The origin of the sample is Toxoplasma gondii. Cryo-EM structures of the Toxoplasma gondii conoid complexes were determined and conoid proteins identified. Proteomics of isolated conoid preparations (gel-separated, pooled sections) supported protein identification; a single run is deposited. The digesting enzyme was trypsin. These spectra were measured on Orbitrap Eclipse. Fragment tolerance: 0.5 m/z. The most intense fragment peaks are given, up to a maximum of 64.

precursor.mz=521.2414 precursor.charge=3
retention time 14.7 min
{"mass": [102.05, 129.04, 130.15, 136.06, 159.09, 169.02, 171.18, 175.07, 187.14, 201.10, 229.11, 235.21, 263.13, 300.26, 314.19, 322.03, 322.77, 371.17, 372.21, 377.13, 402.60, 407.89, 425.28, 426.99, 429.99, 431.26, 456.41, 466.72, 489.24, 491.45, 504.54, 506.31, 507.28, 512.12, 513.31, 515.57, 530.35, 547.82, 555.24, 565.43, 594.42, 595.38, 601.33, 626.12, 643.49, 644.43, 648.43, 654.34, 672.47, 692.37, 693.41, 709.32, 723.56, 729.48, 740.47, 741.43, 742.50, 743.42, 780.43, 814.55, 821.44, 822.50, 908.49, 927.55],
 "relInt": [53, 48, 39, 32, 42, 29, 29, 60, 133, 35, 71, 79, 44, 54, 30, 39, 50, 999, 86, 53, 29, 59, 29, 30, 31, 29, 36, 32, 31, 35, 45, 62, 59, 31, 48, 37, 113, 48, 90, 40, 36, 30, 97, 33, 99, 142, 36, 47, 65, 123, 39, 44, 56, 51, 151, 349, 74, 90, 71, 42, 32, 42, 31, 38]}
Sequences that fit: {"GDRPEVSEGEETTR": 0.99}
Mods: none | Elemental formula: C61H100N20O28 | Theoretical neutral mass: 1560.7016 Da | Precursor mass error: +0.5 ppm | Matched intensity: 42% | Backbone bonds with an ion: 7 of 13 | From protein: Transmembrane protein (TGME49_239610, A0A125YFL5) | Taxon: Toxoplasma gondii | Neutral mass: 1560.702 Da
Peak annotations: 175.07 -> y1, 371.17 -> b7^2+, 489.24 -> y4-17, 506.31 -> y4, 555.24 -> b5, 654.34 -> b6, 692.37 -> y6, 693.41 -> y6 13C, 741.43 -> b7, 742.50 -> b7 13C, 821.44 -> y7, 908.49 -> y8, 927.55 -> b9